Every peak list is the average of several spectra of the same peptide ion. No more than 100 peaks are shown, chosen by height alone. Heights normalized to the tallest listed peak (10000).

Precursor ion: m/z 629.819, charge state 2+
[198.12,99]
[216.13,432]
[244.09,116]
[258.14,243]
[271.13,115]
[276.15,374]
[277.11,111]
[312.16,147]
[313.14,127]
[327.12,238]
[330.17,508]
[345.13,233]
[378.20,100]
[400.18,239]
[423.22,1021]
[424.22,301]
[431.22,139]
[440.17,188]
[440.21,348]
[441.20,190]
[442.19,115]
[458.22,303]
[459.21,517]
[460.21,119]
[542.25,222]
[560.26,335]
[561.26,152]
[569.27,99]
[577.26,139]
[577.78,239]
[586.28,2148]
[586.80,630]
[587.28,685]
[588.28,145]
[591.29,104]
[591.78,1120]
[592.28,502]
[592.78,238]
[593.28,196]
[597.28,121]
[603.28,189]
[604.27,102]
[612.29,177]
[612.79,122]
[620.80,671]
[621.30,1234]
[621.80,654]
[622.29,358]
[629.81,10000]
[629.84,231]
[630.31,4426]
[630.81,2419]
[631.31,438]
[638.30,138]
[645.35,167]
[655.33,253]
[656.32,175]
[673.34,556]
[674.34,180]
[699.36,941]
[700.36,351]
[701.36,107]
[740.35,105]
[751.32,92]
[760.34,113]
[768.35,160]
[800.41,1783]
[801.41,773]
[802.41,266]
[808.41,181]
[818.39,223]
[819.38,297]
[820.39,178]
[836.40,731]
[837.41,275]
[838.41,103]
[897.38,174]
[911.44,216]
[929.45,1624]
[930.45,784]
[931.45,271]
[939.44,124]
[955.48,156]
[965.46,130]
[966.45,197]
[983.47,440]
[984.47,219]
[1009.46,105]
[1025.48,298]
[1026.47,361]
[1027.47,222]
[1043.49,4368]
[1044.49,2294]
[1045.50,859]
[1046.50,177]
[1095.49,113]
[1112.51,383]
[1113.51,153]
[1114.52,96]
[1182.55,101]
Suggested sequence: SKNETLYFEK
Conf.: 99%
Mods: none | Calculated monoisotopic mass: 1257.6241 Da | Bond coverage: 8 of 9 | Source protein: ATP synthase subunit b, chloroplastic (atpF, P48186) | Protein positions: 124-133
What each peak is: b2-H2O (198.12), b2 (216.13), internal-NE (244.09), y2-H2O (258.14), y2 (276.15), internal-FE (277.11), b3-H2O (312.16), b3-NH3 (313.14), internal-NET-H2O (327.12), b3 (330.17), internal-NET (345.13), internal-TLY (378.20), y3 (423.22), internal-LYF (424.22), a4 (431.22), internal-YFE (440.17), b4-H2O (441.20), b4-NH3 (442.19), internal-NETL (458.22), b4 (459.21), b4 13C (460.21), b5-H2O (542.25), b5 (560.26), b5 13C (561.26), y9-NH3^2+ (577.78), y4 (586.28), y4 13C (587.28), y4 13C2 (588.28), precursor-H2O^2+ (620.80), precursor-NH3^2+ (621.30), precursor-NH3^2+ 13C (621.80), precursor-NH3^2+ 13C2 (622.29), precursor^2+ (629.81), precursor^2+ 13C (630.31), precursor^2+ 13C2 (630.81), precursor^2+ 13C3 (631.31), a6 (645.35), b6-H2O (655.33), b6-NH3 (656.32), b6 (673.34), b6 13C (674.34), y5 (699.36), y5 13C (700.36), y5 13C2 (701.36), y6 (800.41), y6 13C (801.41), y6 13C2 (802.41), a7 (808.41), b7-H2O (818.39), b7-NH3 (819.38), b7-NH3 13C (820.39), b7 (836.40), b7 13C (837.41), b7 13C2 (838.41), y7-H2O (911.44), y7 (929.45), y7 13C (930.45), y7 13C2 (931.45), a8 (955.48), b8-H2O (965.46), b8-NH3 (966.45), b8 (983.47), b8 13C (984.47), y8-H2O (1025.48), y8-NH3 (1026.47), y8-NH3 13C (1027.47), y8 (1043.49), y8 13C (1044.49), y8 13C2 (1045.50), y8 13C3 (1046.50), b9-NH3 (1095.49), b9 (1112.51), b9 13C (1113.51), b9 13C2 (1114.52)

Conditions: In terms of species, the sample is from Zea mays. Peptide fragmentation: CID.